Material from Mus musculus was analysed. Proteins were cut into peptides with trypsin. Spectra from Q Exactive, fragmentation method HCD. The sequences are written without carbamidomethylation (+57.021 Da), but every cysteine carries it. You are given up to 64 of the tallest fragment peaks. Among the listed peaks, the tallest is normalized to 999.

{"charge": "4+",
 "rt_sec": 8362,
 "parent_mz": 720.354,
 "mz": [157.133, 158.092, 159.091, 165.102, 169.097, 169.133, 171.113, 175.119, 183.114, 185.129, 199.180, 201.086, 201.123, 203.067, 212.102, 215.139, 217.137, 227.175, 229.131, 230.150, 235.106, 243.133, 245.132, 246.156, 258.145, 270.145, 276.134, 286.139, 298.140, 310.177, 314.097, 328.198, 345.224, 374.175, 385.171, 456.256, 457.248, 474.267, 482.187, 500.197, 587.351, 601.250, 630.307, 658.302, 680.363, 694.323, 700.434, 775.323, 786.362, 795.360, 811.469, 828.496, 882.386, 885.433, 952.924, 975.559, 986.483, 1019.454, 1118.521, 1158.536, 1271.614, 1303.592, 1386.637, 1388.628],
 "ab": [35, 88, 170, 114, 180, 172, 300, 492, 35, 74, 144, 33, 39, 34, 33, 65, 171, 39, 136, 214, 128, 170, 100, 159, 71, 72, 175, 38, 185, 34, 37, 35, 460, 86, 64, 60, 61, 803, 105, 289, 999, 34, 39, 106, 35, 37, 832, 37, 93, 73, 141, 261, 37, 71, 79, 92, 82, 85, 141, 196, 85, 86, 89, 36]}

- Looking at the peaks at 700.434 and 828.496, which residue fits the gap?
  The gap comes to 128.062. The residue that fits is glutamine (Q), residue mass 128.059.

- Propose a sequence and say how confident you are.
  IMEFHHSHVGQTPAESDFQLLEVAR [99%]

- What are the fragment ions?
  587.351 y5, 700.434 y6, 474.267 y4, 175.119 y1, 345.224 y3, 171.113 internal VA, 500.197 internal PAESD, 828.496 y7, 298.140 internal PAE, 169.097 internal PA, 276.134 internal FQ, 217.137 a2, 243.133 internal LE, 246.156 y2, 199.180 internal LL-CO, 1118.521 b9, 811.469 y7-NH3, 229.131 y2-NH3, 658.302 b5, 245.132 b2, 975.559 y8, 1386.637 b12-H2O, 158.092 y1-NH3, 374.175 b3, 1303.592 b11, 1019.454 b8, 795.360 b6, 270.145 internal TPA, 215.139 internal LE-CO, 385.171 internal PAES, 456.256 y4-H2O, 227.175 internal LL, 630.307 a5, 882.386 b7, 328.198 y3-NH3, 203.067 internal SD, 201.086 internal AE

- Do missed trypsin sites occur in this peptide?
  No.

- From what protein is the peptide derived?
  FERM, ARHGEF and pleckstrin domain-containing protein 1 (Farp1, F8VPU2), residues 196 to 220.

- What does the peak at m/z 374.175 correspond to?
  m/z 374.175 is labelled b3, which refers to the first 3 residues (IME), charge 1+.

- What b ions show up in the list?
  b2, b3, b5, b6, b7, b8, b9 and b11.